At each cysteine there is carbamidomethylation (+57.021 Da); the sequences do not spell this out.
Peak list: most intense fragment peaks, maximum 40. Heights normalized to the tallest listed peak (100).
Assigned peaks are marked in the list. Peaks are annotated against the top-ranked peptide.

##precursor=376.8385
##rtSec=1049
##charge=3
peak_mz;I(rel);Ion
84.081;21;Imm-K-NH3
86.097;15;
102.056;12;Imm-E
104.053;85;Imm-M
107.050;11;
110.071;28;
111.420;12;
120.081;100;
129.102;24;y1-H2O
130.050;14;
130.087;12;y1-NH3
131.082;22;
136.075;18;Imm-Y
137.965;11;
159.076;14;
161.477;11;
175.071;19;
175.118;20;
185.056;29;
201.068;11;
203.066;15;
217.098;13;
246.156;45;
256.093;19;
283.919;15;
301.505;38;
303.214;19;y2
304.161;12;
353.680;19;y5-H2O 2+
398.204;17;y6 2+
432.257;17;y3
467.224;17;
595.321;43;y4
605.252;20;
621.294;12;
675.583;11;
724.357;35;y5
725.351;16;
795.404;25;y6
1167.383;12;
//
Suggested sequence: MDSAEYERK
Probability correct: 0.99
Modified residues: none; Calculated mass: 1127.4917 Da; Protein: EF-hand domain-containing protein (OGH68_15715, A0ABY6I7S3); Location: 1-9; Neutral mass: 1127.494 Da

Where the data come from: Sample from Streptomyces peucetius subsp. caesius. Proteolysis: trypsin. Mass spectrometer: Q Exactive HF. Fragmentation method: HCD.